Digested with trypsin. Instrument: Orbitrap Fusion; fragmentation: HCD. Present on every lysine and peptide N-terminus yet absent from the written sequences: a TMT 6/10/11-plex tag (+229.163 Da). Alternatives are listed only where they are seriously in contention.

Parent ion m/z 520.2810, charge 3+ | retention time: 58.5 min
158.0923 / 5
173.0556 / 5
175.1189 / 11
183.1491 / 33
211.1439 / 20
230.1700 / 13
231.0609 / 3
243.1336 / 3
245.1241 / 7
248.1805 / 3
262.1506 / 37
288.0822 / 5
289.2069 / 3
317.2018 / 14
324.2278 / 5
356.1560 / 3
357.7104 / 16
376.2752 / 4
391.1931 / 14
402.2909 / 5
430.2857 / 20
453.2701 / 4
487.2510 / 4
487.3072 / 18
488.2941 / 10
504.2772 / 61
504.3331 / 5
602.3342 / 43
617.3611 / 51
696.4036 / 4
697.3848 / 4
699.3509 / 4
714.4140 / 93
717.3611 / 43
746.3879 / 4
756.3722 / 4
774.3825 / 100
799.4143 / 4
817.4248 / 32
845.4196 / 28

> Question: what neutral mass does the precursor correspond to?
The m/z less the proton mass (1.00728), all multiplied by 3, is 1557.821 Da.

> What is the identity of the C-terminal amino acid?
Arginine (R)

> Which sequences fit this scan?
SLGDDGAPLLESR, probability 0.99

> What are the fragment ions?
158.0923  y1-NH3
173.0556  int(GD)
175.1189  y1
183.1491  int(PL-CO)
211.1439  int(PL)
230.1700  tag ion
231.0609  int(DD)
243.1336  int(LE)
245.1241  y2-NH3
262.1506  y2
288.0822  int(GDD)
289.2069  a1
317.2018  b1
324.2278  int(PLL)
357.7104  y6++
391.1931  y3
402.2909  a2
430.2857  b2
453.2701  int(PLLE)
487.2510  y4-NH3
487.3072  b3
504.2772  y4
602.3342  b4
617.3611  y5
696.4036  y6-H2O
697.3848  y6-NH3
699.3509  b5-H2O
714.4140  y6
717.3611  b5
746.3879  a6
756.3722  b6-H2O
774.3825  b6
817.4248  a7
845.4196  b7

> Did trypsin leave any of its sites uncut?
There are none.

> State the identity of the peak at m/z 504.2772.
The ion y4 accounts for m/z 504.2772: the last 4 residues (LESR), charge 1+.